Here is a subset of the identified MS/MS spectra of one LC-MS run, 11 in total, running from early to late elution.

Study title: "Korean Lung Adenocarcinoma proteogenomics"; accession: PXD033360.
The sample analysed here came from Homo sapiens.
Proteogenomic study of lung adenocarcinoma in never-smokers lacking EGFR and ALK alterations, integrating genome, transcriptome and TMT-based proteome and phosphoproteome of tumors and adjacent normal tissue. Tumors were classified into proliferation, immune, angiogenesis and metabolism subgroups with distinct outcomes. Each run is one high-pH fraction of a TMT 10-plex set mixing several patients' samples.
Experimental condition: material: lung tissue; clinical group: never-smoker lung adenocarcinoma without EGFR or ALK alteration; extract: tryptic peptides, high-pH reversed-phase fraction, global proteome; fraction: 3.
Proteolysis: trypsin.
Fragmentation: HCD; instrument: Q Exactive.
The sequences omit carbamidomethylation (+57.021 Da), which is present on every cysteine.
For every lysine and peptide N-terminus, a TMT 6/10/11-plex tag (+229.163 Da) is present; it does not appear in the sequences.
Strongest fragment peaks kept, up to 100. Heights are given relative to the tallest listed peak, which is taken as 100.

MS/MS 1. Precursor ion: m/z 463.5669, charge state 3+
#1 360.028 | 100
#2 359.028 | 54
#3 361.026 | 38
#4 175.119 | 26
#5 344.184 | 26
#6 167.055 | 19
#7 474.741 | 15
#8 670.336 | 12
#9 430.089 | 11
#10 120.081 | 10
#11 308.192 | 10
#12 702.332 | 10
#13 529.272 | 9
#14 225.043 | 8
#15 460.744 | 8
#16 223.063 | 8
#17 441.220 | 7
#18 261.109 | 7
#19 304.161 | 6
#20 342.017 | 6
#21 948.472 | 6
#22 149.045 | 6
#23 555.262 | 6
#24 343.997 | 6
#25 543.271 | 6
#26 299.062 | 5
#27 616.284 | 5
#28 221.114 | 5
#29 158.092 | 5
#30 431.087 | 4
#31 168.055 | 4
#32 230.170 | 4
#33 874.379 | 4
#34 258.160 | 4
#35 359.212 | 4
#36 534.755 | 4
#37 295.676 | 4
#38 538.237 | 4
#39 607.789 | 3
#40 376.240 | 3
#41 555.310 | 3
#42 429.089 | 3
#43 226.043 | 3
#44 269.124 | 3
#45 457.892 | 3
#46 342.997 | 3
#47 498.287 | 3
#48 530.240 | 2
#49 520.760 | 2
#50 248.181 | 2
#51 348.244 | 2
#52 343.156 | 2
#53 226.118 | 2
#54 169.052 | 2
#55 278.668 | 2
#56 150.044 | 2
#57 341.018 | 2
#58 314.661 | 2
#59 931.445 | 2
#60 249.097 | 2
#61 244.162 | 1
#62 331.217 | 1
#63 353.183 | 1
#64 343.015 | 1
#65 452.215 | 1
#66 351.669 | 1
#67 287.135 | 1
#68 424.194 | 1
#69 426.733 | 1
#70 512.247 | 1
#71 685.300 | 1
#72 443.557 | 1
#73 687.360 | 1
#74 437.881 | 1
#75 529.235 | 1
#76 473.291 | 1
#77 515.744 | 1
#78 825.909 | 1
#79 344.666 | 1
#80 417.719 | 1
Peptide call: ERGDFNHER
Certainty: 99%
Calculated monoisotopic mass: 1387.6796 Da
Precursor error: -0.5 ppm
Cleavages seen: 7 of 8
Peak labels:
120.081	imm(F)
158.092	y1-NH3
175.119	y1
221.114	y3++
230.170	cleaved tag
258.160	b2++
287.135	y2-NH3
304.161	y2
331.217	a1
343.156	y5-NH3++
344.184	b4++
351.669	y5++
359.212	b1
417.719	b5++
424.194	y3-NH3
441.220	y3
457.892	precursor-NH3+++
474.741	b6++
498.287	b2-NH3
515.744	y8++
534.755	b7-NH3++
538.237	y4-NH3
543.271	b7++
555.262	y4
555.310	b3-NH3
607.789	b8++
670.336	b4-NH3
685.300	y5-NH3
687.360	b4
702.332	y5
874.379	y7
931.445	b6-NH3
948.472	b6

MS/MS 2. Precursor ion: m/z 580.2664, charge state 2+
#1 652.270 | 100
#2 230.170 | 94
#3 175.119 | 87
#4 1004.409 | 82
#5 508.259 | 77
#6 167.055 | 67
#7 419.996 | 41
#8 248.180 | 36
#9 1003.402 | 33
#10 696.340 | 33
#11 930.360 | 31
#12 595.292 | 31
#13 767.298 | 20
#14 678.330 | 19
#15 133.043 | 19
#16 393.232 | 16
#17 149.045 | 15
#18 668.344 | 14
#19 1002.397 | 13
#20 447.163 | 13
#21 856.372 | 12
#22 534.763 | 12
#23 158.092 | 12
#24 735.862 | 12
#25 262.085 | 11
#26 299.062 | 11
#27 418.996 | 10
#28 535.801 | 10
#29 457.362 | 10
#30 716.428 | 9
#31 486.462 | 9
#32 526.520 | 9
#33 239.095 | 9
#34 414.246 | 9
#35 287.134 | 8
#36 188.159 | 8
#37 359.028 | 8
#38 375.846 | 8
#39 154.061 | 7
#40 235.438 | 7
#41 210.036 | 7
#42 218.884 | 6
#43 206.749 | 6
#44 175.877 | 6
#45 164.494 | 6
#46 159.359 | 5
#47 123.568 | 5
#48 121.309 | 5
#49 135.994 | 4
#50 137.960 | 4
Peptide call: YDSTCER
Certainty: 99%
Calculated monoisotopic mass: 1158.5178 Da
Precursor error: +0.4 ppm
Cleavages seen: 6 of 6
Peak labels:
133.043	imm(C(cam))
158.092	y1-NH3
175.119	y1
230.170	cleaved tag
287.134	y2-NH3
393.232	b1
447.163	y3-NH3
508.259	b2
595.292	b3
652.270	y5
668.344	a4
678.330	b4-H2O
696.340	b4
767.298	y6
856.372	b5

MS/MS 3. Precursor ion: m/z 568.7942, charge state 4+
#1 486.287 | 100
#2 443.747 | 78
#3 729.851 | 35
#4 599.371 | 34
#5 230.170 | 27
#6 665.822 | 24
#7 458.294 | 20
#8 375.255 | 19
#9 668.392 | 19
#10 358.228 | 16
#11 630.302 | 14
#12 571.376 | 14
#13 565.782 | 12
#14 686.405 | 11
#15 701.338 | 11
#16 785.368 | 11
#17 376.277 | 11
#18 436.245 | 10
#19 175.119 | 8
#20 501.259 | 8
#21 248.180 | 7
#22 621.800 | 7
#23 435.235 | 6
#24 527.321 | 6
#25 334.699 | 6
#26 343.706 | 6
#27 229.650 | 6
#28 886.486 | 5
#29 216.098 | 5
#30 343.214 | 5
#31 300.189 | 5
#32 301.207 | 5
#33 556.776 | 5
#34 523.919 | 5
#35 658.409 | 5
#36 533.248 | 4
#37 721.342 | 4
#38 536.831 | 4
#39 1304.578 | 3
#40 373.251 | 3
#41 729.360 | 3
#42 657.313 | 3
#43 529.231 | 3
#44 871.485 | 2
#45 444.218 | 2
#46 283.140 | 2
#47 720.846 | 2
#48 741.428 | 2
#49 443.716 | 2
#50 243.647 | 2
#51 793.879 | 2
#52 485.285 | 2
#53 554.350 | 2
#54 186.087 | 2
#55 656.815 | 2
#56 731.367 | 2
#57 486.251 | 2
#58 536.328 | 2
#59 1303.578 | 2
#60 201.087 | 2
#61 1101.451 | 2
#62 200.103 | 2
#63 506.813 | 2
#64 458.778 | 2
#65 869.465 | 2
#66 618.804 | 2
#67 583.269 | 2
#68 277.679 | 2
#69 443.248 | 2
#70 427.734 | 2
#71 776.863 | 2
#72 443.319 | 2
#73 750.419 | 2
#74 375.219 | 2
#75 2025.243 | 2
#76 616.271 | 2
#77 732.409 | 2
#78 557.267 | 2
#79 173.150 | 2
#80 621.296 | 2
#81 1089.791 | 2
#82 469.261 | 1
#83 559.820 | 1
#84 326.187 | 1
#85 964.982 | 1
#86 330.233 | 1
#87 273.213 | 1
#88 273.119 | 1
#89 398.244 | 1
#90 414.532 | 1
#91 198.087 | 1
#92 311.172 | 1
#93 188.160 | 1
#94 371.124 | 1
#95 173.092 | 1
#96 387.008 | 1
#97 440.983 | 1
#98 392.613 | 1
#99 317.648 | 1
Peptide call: AGQLSQGAAEEDHGCRK
Certainty: 99%
Calculated monoisotopic mass: 2271.1432 Da
Precursor error: +2.0 ppm
Cleavages seen: 14 of 16
Peak labels:
173.092	internal AE-CO
186.087	internal GQ
198.087	internal SQ-H2O
200.103	internal GAA
201.087	internal AE
216.098	internal SQ
230.170	cleaved tag
273.119	internal SQG
273.213	a1
301.207	b1
330.233	a2
358.228	b2
375.219	y4++
376.277	y1
435.235	y5-NH3++
443.747	y5++
444.218	y9+++
458.294	a3
469.261	b3-NH3
486.287	b3
501.259	y6++
556.776	y7-H2O++
557.267	y7-NH3++
565.782	y7++
571.376	a4
599.371	b4
621.296	y8-H2O++
630.302	y8++
656.815	y9-H2O++
657.313	y9-NH3++
658.409	a5
665.822	y9++
668.392	b5-H2O
686.405	b5
701.338	y10++
720.846	y11-H2O++
721.342	y11-NH3++
729.851	y11++
785.368	y12-NH3++
793.879	y12++
869.465	y5-NH3
871.485	b7
886.486	y5

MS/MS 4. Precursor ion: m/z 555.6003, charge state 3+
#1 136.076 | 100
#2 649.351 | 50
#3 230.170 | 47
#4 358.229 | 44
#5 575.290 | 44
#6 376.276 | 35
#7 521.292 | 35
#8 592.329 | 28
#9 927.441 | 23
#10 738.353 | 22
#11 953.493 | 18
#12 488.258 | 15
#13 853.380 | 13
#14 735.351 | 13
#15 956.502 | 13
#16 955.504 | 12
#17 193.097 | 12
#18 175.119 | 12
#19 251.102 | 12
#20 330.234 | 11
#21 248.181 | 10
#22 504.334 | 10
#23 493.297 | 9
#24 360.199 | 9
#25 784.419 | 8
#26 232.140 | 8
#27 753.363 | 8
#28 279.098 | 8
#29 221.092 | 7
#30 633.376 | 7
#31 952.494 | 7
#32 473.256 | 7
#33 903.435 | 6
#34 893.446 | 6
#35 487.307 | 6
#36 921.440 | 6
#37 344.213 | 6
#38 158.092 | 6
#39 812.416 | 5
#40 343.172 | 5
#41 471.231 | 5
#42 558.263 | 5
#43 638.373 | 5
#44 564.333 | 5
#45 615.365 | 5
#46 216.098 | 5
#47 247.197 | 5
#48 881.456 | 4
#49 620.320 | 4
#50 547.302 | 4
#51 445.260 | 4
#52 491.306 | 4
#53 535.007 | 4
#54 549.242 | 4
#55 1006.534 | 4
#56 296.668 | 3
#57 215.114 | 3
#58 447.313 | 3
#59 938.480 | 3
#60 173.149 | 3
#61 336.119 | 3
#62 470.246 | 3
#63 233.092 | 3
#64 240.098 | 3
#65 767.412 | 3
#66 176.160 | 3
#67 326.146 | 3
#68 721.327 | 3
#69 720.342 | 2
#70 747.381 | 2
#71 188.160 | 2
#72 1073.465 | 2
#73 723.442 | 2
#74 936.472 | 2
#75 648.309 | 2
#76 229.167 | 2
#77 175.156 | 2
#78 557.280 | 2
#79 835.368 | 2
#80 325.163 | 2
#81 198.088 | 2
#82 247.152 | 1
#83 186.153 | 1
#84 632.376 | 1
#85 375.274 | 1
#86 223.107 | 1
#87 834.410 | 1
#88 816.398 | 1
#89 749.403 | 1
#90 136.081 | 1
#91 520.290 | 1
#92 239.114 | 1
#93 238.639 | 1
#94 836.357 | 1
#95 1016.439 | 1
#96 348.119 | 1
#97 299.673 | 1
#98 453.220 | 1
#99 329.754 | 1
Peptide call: QYAGYDYSQQGR
Certainty: 99%
Calculated monoisotopic mass: 1663.7793 Da
Precursor error: -0.2 ppm
Cleavages seen: 11 of 11
Peak labels:
136.076	imm(Y)
158.092	y1-NH3
175.119	y1
193.097	internal GY-CO
198.088	internal SQ-H2O
215.114	y2-NH3
216.098	internal SQ
221.092	internal GY
223.107	internal YS-CO
230.170	cleaved tag
232.140	y2
233.092	internal YS-H2O
251.102	internal YS
279.098	internal YD
330.234	a1
336.119	internal GYD
343.172	y3-NH3
358.229	b1
360.199	y3
470.246	y4-H2O
471.231	y4-NH3
488.258	y4
493.297	a2
521.292	b2
557.280	y5-H2O
558.263	y5-NH3
564.333	a3
575.290	y5
592.329	b3
649.351	b4
720.342	y6-H2O
721.327	y6-NH3
738.353	y6
784.419	a5
812.416	b5
835.368	y7-H2O
836.357	y7-NH3
853.380	y7
927.441	b6
1016.439	y8
1073.465	y9

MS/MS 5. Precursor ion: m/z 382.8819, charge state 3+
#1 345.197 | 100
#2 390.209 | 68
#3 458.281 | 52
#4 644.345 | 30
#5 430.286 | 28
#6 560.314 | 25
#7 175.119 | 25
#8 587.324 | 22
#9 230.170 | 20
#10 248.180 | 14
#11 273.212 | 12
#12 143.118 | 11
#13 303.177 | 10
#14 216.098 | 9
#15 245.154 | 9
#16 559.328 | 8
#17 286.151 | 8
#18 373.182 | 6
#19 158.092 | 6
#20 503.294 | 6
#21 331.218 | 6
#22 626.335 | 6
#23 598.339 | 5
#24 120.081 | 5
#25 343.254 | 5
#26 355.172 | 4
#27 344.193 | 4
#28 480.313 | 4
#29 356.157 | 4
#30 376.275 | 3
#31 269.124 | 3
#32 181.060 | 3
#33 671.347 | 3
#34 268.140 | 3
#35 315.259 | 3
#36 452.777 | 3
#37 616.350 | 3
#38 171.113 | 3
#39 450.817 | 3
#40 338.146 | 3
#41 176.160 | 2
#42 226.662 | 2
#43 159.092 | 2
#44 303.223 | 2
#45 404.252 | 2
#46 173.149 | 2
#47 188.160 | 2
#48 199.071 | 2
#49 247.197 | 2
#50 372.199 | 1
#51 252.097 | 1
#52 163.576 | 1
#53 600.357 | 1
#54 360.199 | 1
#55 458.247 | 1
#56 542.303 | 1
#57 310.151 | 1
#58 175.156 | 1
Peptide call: DLEGLSQR
Certainty: 99%
Calculated monoisotopic mass: 1145.6243 Da
Precursor error: -0.4 ppm
Cleavages seen: 7 of 7
Peak labels:
143.118	internal GL-CO
158.092	y1-NH3
171.113	internal GL
175.119	y1
216.098	internal SQ
230.170	cleaved tag
286.151	y2-NH3
303.177	y2
345.197	b1
372.199	y3-H2O
373.182	y3-NH3
390.209	y3
430.286	a2
458.281	b2
503.294	y4
542.303	y5-H2O
559.328	a3
560.314	y5
587.324	b3
616.350	a4
626.335	b4-H2O
644.345	b4
671.347	y6-H2O

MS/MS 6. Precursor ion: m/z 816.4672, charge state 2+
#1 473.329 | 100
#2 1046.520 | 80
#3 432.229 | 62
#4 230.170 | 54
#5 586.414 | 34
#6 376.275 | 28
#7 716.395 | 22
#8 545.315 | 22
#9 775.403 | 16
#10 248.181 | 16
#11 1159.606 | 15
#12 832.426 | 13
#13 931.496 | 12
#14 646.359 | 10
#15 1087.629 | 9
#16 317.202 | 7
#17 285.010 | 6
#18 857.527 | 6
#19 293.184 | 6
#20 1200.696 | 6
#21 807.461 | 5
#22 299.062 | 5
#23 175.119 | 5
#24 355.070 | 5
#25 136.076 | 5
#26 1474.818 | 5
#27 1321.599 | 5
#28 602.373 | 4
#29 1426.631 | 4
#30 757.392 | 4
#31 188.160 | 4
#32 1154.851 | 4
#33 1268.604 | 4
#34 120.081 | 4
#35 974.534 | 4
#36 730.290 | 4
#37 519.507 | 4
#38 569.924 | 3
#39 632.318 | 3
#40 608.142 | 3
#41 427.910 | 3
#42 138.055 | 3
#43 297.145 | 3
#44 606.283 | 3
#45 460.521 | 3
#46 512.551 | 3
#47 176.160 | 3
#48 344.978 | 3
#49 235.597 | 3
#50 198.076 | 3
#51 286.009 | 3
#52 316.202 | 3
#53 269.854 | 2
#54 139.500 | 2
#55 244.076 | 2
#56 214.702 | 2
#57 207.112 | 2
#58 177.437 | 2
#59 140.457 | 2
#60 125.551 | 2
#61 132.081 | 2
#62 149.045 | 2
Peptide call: SDITEGVDIPK
Certainty: 99%
Calculated monoisotopic mass: 1630.9183 Da
Precursor error: +0.9 ppm
Cleavages seen: 10 of 10
Peak labels:
230.170	cleaved tag
317.202	b1
376.275	y1
432.229	b2
473.329	y2
545.315	b3
586.414	y3
646.359	b4
757.392	b5-H2O
775.403	b5
807.461	precursor-H2O++
832.426	b6
857.527	y6
931.496	b7
1046.520	b8
1087.629	y8
1159.606	b9
1200.696	y9

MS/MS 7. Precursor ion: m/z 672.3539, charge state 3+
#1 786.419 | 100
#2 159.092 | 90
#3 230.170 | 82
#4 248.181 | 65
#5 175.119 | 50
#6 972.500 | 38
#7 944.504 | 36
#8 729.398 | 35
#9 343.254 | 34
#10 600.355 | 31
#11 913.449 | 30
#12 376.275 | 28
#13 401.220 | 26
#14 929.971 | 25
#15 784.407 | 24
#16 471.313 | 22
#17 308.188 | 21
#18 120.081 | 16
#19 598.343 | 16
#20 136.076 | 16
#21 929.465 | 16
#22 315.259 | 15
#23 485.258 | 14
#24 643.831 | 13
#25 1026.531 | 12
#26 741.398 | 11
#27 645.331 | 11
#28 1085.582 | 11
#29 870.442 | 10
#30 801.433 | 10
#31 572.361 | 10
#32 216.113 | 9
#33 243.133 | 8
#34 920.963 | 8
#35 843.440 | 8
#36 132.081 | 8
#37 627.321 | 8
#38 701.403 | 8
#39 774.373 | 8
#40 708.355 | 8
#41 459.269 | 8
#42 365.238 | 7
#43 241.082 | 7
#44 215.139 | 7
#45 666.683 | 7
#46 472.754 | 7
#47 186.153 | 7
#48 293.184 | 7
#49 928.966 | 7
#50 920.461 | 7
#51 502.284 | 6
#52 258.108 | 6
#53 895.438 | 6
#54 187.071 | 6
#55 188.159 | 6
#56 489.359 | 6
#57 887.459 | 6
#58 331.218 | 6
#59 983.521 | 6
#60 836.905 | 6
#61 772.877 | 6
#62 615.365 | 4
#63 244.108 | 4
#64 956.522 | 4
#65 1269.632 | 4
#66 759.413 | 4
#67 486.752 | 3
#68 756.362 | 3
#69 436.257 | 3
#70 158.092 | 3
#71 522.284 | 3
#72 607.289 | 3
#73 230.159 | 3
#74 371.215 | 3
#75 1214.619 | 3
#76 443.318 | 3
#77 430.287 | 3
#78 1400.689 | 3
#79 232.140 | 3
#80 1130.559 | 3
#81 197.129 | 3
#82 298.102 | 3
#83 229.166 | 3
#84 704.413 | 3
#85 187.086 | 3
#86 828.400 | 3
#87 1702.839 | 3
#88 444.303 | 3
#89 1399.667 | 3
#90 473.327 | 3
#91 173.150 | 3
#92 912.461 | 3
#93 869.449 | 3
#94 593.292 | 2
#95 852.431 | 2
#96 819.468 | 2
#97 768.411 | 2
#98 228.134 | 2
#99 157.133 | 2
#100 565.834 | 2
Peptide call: LQEEGWLEGELNGRR
Certainty: 99%
Calculated monoisotopic mass: 2014.0435 Da
Precursor error: -1.8 ppm
Cleavages seen: 12 of 14
Peak labels:
158.092	y1-NH3
159.092	imm(W)
175.119	y1
187.071	internal EG
216.113	internal GW-CO
228.134	internal LN
230.170	cleaved tag
243.133	y4-NH3++
244.108	internal GW
258.108	internal QE
308.188	y5++
315.259	a1
331.218	y2
343.254	b1
371.215	y3-NH3
401.220	y7++
443.318	a2
471.313	b2
485.258	y4-NH3
502.284	y4
522.284	y9++
572.361	a3
598.343	y5-NH3
600.355	b3
615.365	y5
643.831	y11++
666.683	precursor-NH3+++
701.403	a4
708.355	y12++
729.398	b4
768.411	b5-H2O
772.877	y13++
784.407	y7-NH3
786.419	b5
801.433	y7
828.400	y14-NH3++
836.905	y14++
912.461	y8-H2O
913.449	y8-NH3
944.504	a6
972.500	b6
1026.531	y9-NH3
1085.582	b7
1214.619	b8
1269.632	y11-NH3
1400.689	b10

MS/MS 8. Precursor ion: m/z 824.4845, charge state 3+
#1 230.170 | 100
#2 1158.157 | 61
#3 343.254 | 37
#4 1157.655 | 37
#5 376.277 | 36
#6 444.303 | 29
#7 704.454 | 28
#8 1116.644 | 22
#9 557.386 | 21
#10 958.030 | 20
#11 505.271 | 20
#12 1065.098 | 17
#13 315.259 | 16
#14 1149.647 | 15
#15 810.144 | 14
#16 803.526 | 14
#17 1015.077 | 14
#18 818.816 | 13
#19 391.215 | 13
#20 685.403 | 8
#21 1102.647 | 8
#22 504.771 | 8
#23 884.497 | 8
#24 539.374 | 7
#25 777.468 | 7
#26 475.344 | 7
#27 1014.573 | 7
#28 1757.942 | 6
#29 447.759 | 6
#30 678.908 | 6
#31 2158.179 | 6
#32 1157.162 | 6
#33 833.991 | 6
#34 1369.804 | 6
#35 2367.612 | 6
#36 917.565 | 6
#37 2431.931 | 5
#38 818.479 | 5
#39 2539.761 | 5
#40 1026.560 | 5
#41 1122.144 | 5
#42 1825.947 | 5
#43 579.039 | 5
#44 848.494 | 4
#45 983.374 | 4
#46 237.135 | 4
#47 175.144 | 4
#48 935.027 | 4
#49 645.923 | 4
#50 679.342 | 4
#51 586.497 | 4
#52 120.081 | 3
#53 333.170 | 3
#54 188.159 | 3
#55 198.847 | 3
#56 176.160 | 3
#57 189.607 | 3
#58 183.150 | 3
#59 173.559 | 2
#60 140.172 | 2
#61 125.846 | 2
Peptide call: LTLFVNGQPRPLESSQVK
Certainty: 99%
Calculated monoisotopic mass: 2470.4313 Da
Precursor error: +0.1 ppm
Cleavages seen: 12 of 17
Peak labels:
120.081	imm(F)
230.170	cleaved tag
315.259	a1
343.254	b1
376.277	y1
444.303	b2
475.344	y2
539.374	b3-H2O
557.386	b3
685.403	y10++
704.454	b4
777.468	y5
803.526	b5
818.479	precursor-H2O+++
818.816	precursor-NH3+++
884.497	y14++
917.565	b6
935.027	b15++
958.030	y15++
1014.573	y16++
1015.077	y16++ iso1
1065.098	y17++
1102.647	b8
1116.644	y8
1369.804	y10

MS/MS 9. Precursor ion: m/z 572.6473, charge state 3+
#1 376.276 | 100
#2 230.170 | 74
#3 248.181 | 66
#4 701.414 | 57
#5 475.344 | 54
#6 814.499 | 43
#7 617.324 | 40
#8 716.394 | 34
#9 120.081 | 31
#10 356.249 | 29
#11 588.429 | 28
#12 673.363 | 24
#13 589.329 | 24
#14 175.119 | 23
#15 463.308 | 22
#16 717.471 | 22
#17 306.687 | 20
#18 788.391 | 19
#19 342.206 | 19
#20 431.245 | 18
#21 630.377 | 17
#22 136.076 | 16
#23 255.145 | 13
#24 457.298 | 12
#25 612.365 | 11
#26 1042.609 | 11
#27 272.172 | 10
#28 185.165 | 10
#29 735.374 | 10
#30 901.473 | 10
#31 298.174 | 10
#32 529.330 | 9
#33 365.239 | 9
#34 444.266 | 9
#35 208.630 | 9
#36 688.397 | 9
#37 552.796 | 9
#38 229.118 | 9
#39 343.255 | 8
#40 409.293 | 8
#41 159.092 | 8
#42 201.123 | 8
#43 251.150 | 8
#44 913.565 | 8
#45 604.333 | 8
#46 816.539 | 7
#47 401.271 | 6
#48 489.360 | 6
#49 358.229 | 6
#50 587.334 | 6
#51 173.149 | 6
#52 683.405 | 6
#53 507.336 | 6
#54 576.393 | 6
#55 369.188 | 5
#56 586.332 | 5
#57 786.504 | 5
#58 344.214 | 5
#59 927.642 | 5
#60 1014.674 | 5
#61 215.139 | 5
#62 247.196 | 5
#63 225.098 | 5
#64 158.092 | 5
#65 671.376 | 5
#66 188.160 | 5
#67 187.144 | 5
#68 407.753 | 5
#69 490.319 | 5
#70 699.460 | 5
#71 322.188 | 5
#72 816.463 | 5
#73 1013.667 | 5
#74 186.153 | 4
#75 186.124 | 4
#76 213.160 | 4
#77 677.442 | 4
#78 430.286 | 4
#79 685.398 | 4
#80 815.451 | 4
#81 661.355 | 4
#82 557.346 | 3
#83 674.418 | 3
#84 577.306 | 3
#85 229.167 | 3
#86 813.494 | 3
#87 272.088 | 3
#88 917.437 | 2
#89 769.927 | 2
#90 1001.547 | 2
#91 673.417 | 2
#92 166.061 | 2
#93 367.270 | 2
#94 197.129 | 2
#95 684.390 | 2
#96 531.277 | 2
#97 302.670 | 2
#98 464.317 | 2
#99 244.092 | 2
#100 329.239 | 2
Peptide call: GGSWVVIDSSINPR
Certainty: 99%
Calculated monoisotopic mass: 1714.9205 Da
Precursor error: -0.3 ppm
Cleavages seen: 10 of 13
Peak labels:
158.092	y1-NH3
159.092	imm(W)
175.119	y1
230.170	cleaved tag
255.145	y2-NH3
272.172	y2
344.214	b2
369.188	y3-NH3
431.245	b3
586.332	y5
589.329	a4
617.324	b4
673.363	y6
688.397	a5
716.394	b5
788.391	y7
901.473	y8

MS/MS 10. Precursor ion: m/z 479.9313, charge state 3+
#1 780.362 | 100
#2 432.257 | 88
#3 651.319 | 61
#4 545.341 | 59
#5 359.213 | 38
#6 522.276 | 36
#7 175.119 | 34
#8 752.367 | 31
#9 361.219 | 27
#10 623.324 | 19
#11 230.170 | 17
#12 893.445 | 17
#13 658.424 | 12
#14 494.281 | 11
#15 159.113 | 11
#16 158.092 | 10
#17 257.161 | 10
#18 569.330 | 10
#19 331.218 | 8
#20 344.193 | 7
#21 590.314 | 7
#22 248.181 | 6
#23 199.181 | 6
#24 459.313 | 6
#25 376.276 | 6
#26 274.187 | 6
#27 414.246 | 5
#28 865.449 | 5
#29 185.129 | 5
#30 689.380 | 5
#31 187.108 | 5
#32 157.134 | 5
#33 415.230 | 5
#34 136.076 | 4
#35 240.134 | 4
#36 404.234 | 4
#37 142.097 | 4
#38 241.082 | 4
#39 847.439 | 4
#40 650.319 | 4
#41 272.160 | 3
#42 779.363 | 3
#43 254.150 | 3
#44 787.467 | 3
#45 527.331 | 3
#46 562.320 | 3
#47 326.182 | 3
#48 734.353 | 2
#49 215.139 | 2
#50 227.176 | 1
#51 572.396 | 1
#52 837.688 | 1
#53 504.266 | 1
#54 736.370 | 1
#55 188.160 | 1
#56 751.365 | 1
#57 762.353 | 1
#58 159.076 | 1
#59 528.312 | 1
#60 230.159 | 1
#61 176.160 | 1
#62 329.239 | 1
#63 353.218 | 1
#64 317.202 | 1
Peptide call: EYEELLASVR
Certainty: 99%
Calculated monoisotopic mass: 1436.7714 Da
Precursor error: +0.5 ppm
Cleavages seen: 9 of 9
Peak labels:
136.076	imm(Y)
157.134	internal LA-CO
158.092	y1-NH3
159.076	internal AS
159.113	internal SV-CO
175.119	y1
185.129	internal LA
187.108	internal SV
199.181	internal LL-CO
227.176	internal LL
230.170	cleaved tag
254.150	internal LAS-H2O
257.161	y2-NH3
272.160	internal LAS
274.187	y2
331.218	a1
344.193	y3-NH3
359.213	b1
361.219	y3
414.246	y4-H2O
415.230	y4-NH3
432.257	y4
494.281	a2
504.266	b2-H2O
522.276	b2
527.331	y5-H2O
528.312	y5-NH3
545.341	y5
623.324	a3
651.319	b3
658.424	y6
752.367	a4
762.353	b4-H2O
780.362	b4
787.467	y7
865.449	a5
893.445	b5

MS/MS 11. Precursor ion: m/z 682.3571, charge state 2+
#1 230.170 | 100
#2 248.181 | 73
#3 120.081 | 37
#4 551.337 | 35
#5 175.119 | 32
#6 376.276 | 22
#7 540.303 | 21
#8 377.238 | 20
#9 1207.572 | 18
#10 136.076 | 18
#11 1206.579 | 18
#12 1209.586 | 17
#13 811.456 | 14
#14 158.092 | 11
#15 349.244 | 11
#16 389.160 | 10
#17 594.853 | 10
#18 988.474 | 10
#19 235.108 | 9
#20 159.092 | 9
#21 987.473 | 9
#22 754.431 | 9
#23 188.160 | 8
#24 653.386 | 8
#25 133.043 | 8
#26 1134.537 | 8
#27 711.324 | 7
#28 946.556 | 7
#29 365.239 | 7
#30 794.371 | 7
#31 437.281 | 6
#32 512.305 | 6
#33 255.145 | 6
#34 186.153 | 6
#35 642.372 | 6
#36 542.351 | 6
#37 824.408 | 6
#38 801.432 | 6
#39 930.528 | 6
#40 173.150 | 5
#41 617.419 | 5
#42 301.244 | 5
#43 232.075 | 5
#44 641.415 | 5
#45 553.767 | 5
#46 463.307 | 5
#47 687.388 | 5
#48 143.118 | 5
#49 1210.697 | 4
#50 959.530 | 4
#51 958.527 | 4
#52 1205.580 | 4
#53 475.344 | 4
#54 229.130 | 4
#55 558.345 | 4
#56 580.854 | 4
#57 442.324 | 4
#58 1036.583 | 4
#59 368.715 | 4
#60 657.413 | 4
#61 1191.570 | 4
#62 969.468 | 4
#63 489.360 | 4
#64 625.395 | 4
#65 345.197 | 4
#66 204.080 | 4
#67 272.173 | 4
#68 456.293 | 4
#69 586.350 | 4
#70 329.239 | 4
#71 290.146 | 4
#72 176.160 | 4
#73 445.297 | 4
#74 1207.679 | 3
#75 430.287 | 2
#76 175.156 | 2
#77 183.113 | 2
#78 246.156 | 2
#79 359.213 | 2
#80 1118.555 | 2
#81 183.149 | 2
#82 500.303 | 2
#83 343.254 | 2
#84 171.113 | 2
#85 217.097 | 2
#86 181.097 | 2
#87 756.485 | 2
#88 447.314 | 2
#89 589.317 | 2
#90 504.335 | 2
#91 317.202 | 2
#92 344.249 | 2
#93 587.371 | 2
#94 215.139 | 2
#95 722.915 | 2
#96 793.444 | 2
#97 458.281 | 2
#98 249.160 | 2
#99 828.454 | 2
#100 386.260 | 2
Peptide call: FYITGFCAR
Certainty: 99%
Calculated monoisotopic mass: 1362.6957 Da
Precursor error: +2.9 ppm
Cleavages seen: 8 of 8
Peak labels:
120.081	imm(F)
133.043	imm(C(cam))
136.076	imm(Y)
158.092	y1-NH3
175.119	y1
229.130	y2-NH3
230.170	cleaved tag
246.156	y2
349.244	a1
377.238	b1
389.160	y3-NH3
512.305	a2
540.303	b2
625.395	a3
653.386	b3
711.324	y6
754.431	b4
793.444	b5-H2O
811.456	b5
824.408	y7
930.528	a6
958.527	b6
959.530	b6 iso1
969.468	y8-H2O
987.473	y8
988.474	y8 iso1
1118.555	b7